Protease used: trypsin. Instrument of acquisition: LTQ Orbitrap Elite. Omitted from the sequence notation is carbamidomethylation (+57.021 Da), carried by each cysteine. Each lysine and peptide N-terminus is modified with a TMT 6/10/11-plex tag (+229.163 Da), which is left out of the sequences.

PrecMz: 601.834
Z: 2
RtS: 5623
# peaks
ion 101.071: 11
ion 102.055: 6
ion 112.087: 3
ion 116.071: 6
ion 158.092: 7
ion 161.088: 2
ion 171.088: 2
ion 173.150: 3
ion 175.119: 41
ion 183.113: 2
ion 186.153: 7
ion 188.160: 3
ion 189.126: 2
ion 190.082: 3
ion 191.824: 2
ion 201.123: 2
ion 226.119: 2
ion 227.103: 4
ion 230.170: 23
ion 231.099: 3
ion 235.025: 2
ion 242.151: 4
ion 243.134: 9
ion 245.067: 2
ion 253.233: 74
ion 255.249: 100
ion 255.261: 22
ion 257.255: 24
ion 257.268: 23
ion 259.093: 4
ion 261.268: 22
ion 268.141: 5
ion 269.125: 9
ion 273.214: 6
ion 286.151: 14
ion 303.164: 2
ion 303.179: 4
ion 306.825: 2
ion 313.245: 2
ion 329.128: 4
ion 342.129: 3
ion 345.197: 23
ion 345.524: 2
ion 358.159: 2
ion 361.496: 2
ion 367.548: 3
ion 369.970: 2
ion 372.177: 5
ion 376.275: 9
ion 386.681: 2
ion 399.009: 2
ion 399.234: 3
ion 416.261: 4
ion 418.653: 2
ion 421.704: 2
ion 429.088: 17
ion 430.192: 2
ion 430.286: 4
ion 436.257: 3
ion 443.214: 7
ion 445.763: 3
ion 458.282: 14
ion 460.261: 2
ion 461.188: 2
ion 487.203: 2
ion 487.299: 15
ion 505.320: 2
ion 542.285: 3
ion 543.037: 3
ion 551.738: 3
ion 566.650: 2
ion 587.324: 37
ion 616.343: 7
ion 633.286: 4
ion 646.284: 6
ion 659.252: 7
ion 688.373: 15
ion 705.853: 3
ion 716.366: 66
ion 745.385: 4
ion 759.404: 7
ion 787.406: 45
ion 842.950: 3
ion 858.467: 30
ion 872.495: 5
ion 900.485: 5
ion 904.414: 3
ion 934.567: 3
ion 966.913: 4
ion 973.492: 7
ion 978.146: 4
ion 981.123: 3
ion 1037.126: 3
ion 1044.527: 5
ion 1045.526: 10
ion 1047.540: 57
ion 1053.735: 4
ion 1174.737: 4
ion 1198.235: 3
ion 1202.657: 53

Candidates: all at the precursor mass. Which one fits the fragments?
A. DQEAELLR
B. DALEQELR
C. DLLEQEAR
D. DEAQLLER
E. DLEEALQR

It's E: DLEEALQR.

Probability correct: 99%
Explained peaks: 175.12 = y1, 303.18 = y2, 416.26 = y3, 487.30 = y4, 616.34 = y5, 745.39 = y6, 858.47 = y7, 345.20 = b1, 458.28 = b2, 587.32 = b3, 716.37 = b4, 787.41 = b5, 900.49 = b6, 158.09 = y1-NH3, 286.15 = y2-NH3, 399.23 = y3-NH3, 430.29 = a2, 688.37 = a4, 759.40 = a5, 872.50 = a6, 1202.66 = p, 372.18 = LEE internal, 443.21 = LEEA internal, 101.07 = immonium Q, 102.06 = immonium E, 112.09 = immonium R-NH3, 230.17 = tag ion